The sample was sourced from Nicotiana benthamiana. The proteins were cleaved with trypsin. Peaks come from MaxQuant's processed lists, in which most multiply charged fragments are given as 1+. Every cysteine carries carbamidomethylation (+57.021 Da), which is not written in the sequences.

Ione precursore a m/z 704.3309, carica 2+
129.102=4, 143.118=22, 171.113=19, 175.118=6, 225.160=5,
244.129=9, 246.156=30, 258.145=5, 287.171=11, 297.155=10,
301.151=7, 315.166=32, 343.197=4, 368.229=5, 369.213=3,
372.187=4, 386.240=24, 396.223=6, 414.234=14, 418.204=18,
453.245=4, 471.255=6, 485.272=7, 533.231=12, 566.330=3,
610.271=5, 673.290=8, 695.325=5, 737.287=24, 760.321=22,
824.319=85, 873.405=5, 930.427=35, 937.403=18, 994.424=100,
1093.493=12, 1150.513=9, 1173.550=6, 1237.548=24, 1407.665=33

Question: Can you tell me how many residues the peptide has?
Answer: The peptide has 15 residues.

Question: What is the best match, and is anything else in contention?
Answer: VASGVGISGM(ox)N(deam)GDAR (confident, 99%)

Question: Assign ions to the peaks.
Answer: 175.118: y1; 246.156: y2; 418.204: y4; 533.231: y5; 737.287: y7; 824.319: y8; 937.403: y9; 994.424: y10; 1093.493: y11; 1150.513: y12; 1237.548: y13; 171.113: b2; 258.145: b3; 315.166: b4; 414.234: b5; 471.255: b6; 673.290: y7-CH4SO; 760.321: y8-CH4SO; 873.405: y9-CH4SO; 930.427: y10-CH4SO; 1173.550: y13-CH4SO; 610.271: y13-H2O++; 297.155: b4-H2O; 396.223: b5-H2O; 453.245: b6-H2O; 566.330: b7-H2O; 143.118: a2; 287.171: a4; 386.240: a5; 695.325: precursor-H2O++; 244.129: SGV internal; 301.151: SGVG internal

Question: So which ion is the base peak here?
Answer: m/z 994.424 = y10; the last 10 residues (GISGMNGDAR), charge 1+.

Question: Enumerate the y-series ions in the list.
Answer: y1, y2, y4, y5, y7, y8, y9, y10, y11, y12 and y13.